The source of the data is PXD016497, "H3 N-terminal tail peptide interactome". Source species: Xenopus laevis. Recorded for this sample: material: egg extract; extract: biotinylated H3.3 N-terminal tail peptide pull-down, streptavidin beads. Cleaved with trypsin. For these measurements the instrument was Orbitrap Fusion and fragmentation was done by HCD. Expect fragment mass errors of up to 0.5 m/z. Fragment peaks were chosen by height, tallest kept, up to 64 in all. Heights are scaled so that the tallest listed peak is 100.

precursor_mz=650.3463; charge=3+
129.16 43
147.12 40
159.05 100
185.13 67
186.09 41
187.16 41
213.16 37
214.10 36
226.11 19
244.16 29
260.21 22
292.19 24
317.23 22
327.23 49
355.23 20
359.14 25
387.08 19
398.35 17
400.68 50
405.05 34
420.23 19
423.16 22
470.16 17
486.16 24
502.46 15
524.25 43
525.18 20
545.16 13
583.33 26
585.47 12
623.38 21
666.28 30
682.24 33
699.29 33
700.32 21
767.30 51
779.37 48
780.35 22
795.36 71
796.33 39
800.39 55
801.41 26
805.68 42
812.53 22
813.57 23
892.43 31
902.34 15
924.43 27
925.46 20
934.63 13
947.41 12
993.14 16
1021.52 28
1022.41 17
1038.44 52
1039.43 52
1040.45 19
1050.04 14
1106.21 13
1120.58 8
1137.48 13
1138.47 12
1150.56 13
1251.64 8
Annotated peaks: 147.12 = y1, 260.21 = y2, 423.16 = y3, 524.25 = y4, 623.38 = y5, 795.36 = y7, 398.35 = y7²⁺, 924.43 = y8, 1038.44 = y9, 1137.48 = y10, 213.16 = b2, 327.23 = b3, 699.29 = b7, 902.34 = b17²⁺, 1120.58 = y10-NH3, 185.13 = a2, 525.18 = y4+i, 796.33 = y7+i, 1138.47 = y10+i
Hits:
* VLNVSGELVNEGDVTYIK - 99%
Modified residues: none
Calculated mass: 1948.0153 Da
Error: +0.9 ppm
Cleavages seen: 12 of 17
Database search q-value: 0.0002
Residues the ladder does not order: V1-L2, V4-E7, G12-D13